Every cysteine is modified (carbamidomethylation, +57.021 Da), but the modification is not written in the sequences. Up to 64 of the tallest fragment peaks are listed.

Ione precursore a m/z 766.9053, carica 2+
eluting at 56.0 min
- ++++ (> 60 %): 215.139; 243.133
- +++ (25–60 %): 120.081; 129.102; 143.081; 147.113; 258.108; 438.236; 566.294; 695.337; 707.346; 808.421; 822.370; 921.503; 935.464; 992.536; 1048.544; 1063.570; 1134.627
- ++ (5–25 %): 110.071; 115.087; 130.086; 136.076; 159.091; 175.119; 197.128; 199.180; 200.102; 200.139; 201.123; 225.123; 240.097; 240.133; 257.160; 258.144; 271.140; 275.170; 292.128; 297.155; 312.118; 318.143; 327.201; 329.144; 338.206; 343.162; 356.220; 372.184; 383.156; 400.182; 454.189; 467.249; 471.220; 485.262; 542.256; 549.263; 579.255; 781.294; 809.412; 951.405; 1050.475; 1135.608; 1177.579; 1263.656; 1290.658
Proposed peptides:
1. ELLEILDKCNGTK | 0.99
Chemical formula: C65H113N17O23S
Monoisotopic mass: 1531.7916 Da
Precursor mass error: +2.9 ppm
Cleavages seen: 8 of 12
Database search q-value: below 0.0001
Source protein: Vacuolar protein sorting-associated protein 33A (DPMN_009494, A0A9D4MY64)
Residues: 26-38
Taxon: Dreissena polymorpha
Order not shown by the fragments: E1-L2, C9-T12
Marked peaks:
- 243.133: b2
- 215.139: a2
- 129.102: y1-H2O
- 935.464: y8
- 1048.544: y9
- 707.346: y6
- 822.370: y7
- 147.113: y1
- 356.220: b3
- 338.206: b3-H2O
- 1177.579: y10
- 485.262: b4
- 130.086: y1-NH3
- 579.255: y5
- 1290.658: y11
- 467.249: b4-H2O
- 225.123: b2-H2O
Further peaks fit a co-eluting peptide: AAQEAAAIIEQYQK [z=2] - b2 143.081, b3 271.140, y2 275.170, b4 400.182, y3 438.236, b5 471.220, b6 542.256, y4 566.294, y5 695.337, y6 808.421, y7 921.503, y8 992.536, y9 1063.570, y11 1263.656

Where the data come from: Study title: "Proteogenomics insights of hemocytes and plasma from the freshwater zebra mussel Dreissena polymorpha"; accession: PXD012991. The biological source of the sample is Dreissena polymorpha. The protease used was trypsin. Acquisition instrument: Q Exactive.